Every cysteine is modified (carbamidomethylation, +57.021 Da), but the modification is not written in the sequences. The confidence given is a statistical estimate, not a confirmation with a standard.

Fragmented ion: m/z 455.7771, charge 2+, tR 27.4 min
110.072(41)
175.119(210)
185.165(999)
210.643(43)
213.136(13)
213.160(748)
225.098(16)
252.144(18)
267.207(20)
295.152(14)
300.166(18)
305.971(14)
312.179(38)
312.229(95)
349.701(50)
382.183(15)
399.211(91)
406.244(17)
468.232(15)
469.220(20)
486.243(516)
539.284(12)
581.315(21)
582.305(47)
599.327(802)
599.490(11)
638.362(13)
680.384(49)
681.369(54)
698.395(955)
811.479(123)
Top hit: VLVLSSHR (99%)
Elemental formula: C40H71N13O11 | Monoisotopic mass: 909.5396 Da | Error: +0.1 ppm | Share of listed intensity explained: 97% | Cleavages seen: 7 of 7 | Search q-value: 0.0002 | Taxon: Clostridioides difficile | Observed mass: 909.540 Da | Order taken from the database: none
Peaks accounted for:
Imm-H 110.072
y1 175.119
a2 185.165
b2 213.160
int(SH) 225.098
y2-NH3 295.152
y5++ 300.166
y2 312.179
b3 312.229
y6++ 349.701
y3-NH3 382.183
y3 399.211
y7++ 406.244
y4-H2O 468.232
y4-NH3 469.220
y4 486.243
y5-H2O 581.315
y5-NH3 582.305
y5 599.327
y6-H2O 680.384
y6-NH3 681.369
y6 698.395
y7 811.479

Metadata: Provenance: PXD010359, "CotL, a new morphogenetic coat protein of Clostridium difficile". The origin of the sample is Clostridioides difficile 630. Recorded for this sample: strain: 630; material: spores; extract: total spore proteins, urea 8 M. Digestion: trypsin. Fragment spectra were generated by HCD and measured on Q Exactive HF.